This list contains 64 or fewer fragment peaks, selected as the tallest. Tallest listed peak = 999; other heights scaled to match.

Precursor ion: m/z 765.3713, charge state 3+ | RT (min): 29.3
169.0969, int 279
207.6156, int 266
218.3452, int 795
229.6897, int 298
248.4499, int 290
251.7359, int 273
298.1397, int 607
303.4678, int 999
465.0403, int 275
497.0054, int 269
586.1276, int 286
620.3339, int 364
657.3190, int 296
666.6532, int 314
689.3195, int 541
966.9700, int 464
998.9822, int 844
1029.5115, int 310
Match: PAEPPKPAEPRVEDM(ox)TEEQK, tentative
Observed mass: 2293.092 Da
Peak identities:
169.0969, int 279 = b2
207.6156, int 266 = n/a
218.3452, int 795 = n/a
229.6897, int 298 = n/a
248.4499, int 290 = n/a
251.7359, int 273 = n/a
298.1397, int 607 = b3
303.4678, int 999 = n/a
465.0403, int 275 = n/a
497.0054, int 269 = n/a
586.1276, int 286 = n/a
620.3339, int 364 = b6
657.3190, int 296 = y11-CH4SO^2
666.6532, int 314 = n/a
689.3195, int 541 = y11^2
966.9700, int 464 = n/a
998.9822, int 844 = y17^2
1029.5115, int 310 = n/a

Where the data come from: The sample derives from Drosophila melanogaster. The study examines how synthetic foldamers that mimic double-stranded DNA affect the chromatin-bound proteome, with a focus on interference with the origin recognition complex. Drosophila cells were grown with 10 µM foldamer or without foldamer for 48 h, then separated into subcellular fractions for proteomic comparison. Sample details: material: cultured cells; medium: Schneider's Drosophila medium; time: 48 h. The peptides come from proteins digested with trypsin. MS instrument: Q Exactive HF | fragmentation: HCD.